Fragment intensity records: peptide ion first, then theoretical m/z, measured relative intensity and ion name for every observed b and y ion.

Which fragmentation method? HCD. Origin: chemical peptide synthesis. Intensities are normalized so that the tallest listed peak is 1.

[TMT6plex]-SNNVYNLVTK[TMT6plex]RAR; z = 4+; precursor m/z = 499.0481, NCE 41
```
175.1190=0.13 <y1>
246.1561=0.03 <y2>
317.2022=0.10 <b1>
320.5486=0.02 <y6 3+>
358.2433=0.03 <y7 3+>
380.2612=0.01 <y4 2+>
396.2576=0.03 <y8 3+>
430.7850=0.05 <y5 2+>
431.2452=0.42 <b2>
450.6120=0.05 <y9 3+>
480.3192=0.13 <y6 2+>
536.8613=0.12 <y7 2+>
545.2881=1.00 <b3>
583.3455=0.02 <b11 3+>
593.8827=0.37 <y8 2+>
644.3565=0.24 <b4>
675.4144=0.29 <y9 2+>
724.9486=0.02 <y10 2+>
807.4199=0.03 <b5>
921.4628=0.03 <b6>
```

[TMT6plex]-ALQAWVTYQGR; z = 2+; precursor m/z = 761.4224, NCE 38
```
175.1190=0.40 <y1>
232.1404=0.12 <y2>
301.2073=1.00 <b1>
360.1990=0.10 <y3>
414.2914=0.56 <b2>
523.2623=0.14 <y4>
542.3500=0.67 <b3>
613.3871=0.77 <b4>
624.3100=0.17 <y5>
723.3784=0.17 <y6>
799.4664=0.50 <b5>
898.5348=0.24 <b6>
909.4577=0.23 <y7>
980.4948=0.26 <y8>
999.5825=0.13 <b7>
1108.5535=0.27 <y9>
1221.6375=0.20 <y10>
1347.7258=0.08 <b10>
```

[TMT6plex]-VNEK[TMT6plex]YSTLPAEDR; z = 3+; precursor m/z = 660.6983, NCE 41
```
175.1190=1.00 <y1>
290.1459=0.59 <y2>
294.1428=0.01 <y5 2+>
329.2386=0.22 <b1>
419.1885=0.03 <y3>
443.2816=0.15 <b2>
465.2946=0.20 <b4 2+>
490.2256=0.05 <y4>
526.2563=0.01 <y9 2+>
546.8263=0.11 <b5 2+>
572.3242=0.17 <b3>
587.2784=0.43 <y5>
590.3423=0.29 <b6 2+>
640.8661=0.52 <b7 2+>
697.4082=0.39 <b8 2+>
700.3624=0.10 <y6>
704.8853=0.11 <y10 2+>
745.9346=0.03 <b9 2+>
769.4066=0.06 <y11 2+>
781.4531=0.08 <b10 2+>
801.4101=0.09 <y7>
826.4281=0.22 <y12 2+>
845.9744=0.06 <b11 2+>
888.4421=0.20 <y8>
903.4879=0.21 <b12 2+>
929.5820=0.01 <b4>
1051.5055=0.19 <y9>
1092.6454=0.02 <b5>
1179.6774=0.02 <b6>
1280.7251=0.02 <b7>
```

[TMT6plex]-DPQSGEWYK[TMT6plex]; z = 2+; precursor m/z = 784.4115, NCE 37
```
345.1971=1.00 <b1>
376.2757=0.32 <y1>
442.2499=0.04 <b2>
539.3391=0.28 <y2>
570.3085=0.12 <b3>
612.3165=0.02 <y8 2+>
657.3405=0.06 <b4>
714.3620=0.05 <b5>
725.4184=0.21 <y3>
843.4046=0.21 <b6>
854.4610=0.05 <y4>
911.4824=0.11 <y5>
998.5145=0.17 <y6>
1029.4839=0.08 <b7>
1126.5730=0.03 <y7>
1192.5472=0.04 <b8>
1223.6259=0.37 <y8>
```

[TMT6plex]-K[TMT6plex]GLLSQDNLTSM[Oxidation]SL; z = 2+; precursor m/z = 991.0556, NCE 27
```
219.1339=0.05 <y2>
366.1693=0.18 <y3>
453.2014=0.13 <y4>
554.2490=0.16 <y5>
587.4281=0.15 <b1>
600.8713=0.67 <b7 2+>
644.4496=0.03 <b2>
657.8927=0.38 <b8 2+>
667.3331=0.04 <y6>
714.4348=0.72 <b9 2+>
757.5336=0.10 <b3>
764.9586=1.00 <b10 2+>
781.3760=0.11 <y7>
808.4746=0.61 <b11 2+>
870.6177=0.25 <b4>
881.9923=0.64 <b12 2+>
896.4030=0.03 <y8>
925.5083=0.61 <b13 2+>
957.6497=0.09 <b5>
1024.4615=0.02 <y9>
1085.7083=0.08 <b6>
1111.4935=0.05 <y10>
1200.7352=0.29 <b7>
1314.7782=0.13 <b8>
1427.8622=0.20 <b9>
1528.9099=0.11 <b10>
1615.9419=0.04 <b11>
```

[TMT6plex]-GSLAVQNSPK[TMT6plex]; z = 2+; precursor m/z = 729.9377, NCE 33
```
287.1917=0.11 <b1>
374.2237=0.21 <b2>
376.2757=0.25 <y1>
473.3285=1.00 <y2>
487.3078=0.40 <b3>
558.3448=0.77 <b4>
560.3605=0.32 <y3>
657.4133=0.62 <b5>
674.4034=0.39 <y4>
785.4719=0.45 <b6>
802.4620=0.61 <y5>
899.5148=0.28 <b7>
901.5305=0.35 <y6>
972.5676=0.19 <y7>
986.5468=0.45 <b8>
```

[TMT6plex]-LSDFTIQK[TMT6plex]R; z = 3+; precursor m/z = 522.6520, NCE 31
```
175.1190=0.27 <y1>
266.6920=0.03 <y2 2+>
330.7213=0.03 <y3 2+>
343.2543=0.08 <b1>
387.2634=0.04 <y4 2+>
430.2863=0.02 <b2>
437.7872=0.03 <y5 2+>
511.3214=1.00 <y6 2+>
545.3132=0.47 <b3>
612.3509=0.10 <y8 2+>
660.4354=0.01 <y3>
692.3817=0.07 <b4>
696.4186=0.15 <b8 2+>
793.4293=0.11 <b5>
906.5134=0.02 <b6>
```

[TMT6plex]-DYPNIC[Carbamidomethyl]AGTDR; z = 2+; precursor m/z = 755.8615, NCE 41
```
175.1190=0.66 <y1>
290.1459=0.03 <y2>
345.1971=1.00 <b1>
448.2150=0.07 <y4>
502.2349=0.02 <y9 2+>
508.2605=0.39 <b2>
519.2521=0.09 <y5>
679.2828=0.11 <y6>
719.3562=0.51 <b4>
792.3669=0.07 <y7>
832.4402=0.17 <b5>
906.4098=0.07 <y8>
992.4709=0.11 <b6>
1003.4626=0.38 <y9>
1063.5081=0.02 <b7>
1166.5259=0.53 <y10>
1336.6041=0.03 <b10>
```

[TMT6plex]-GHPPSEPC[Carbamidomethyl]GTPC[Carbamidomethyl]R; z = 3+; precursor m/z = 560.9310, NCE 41
```
175.1190=0.09 <y1>
212.6289=0.04 <b2 2+>
261.1553=0.06 <b3 2+>
287.1917=0.28 <b1>
335.1496=0.01 <y2>
353.1977=0.06 <b5 2+>
417.7190=0.05 <b6 2+>
424.1811=0.06 <y7 2+>
424.2506=1.00 <b2>
432.2024=0.13 <y3>
521.3033=0.03 <b3>
533.2501=0.03 <y4>
590.2715=0.17 <y5>
629.2712=0.03 <y11 2+>
705.3881=0.02 <b5>
750.3022=0.20 <y6>
834.4307=0.03 <b6>
847.3549=0.43 <y7>
976.3975=0.03 <y8>
1063.4296=0.07 <y9>
1160.4823=0.10 <y10>
```